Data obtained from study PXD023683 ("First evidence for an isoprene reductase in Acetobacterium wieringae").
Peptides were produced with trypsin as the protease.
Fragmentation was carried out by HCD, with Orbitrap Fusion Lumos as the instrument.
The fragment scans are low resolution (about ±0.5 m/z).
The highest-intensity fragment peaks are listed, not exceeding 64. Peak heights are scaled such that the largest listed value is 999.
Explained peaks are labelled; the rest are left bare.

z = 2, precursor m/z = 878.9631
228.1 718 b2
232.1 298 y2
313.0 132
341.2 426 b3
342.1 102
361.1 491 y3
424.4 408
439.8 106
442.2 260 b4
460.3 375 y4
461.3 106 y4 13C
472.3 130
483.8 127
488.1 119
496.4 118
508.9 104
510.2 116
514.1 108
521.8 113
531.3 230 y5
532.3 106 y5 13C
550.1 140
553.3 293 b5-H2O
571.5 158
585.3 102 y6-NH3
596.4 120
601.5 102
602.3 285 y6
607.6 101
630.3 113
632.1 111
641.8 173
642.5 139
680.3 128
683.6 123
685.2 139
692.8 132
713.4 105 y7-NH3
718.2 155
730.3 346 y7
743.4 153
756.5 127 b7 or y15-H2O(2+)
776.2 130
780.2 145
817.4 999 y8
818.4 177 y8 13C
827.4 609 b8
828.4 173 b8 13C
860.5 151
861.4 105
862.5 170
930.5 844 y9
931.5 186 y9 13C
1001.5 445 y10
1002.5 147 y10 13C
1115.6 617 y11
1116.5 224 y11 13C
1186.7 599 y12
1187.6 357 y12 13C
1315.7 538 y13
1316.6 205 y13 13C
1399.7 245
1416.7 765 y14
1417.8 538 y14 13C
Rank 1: (carb)-ALITEANALSQAAVEGR
Chance of being right: 85%
Could also be: other - 15%
Molecular formula: C73H125N23O27
Precursor mass error: +0.1 ppm
Intensity explained: 72%
Cleavages seen: 14 of 16
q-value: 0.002
Measured neutral mass: 1755.912 Da
Order taken from the database: A1-L2, G16-R17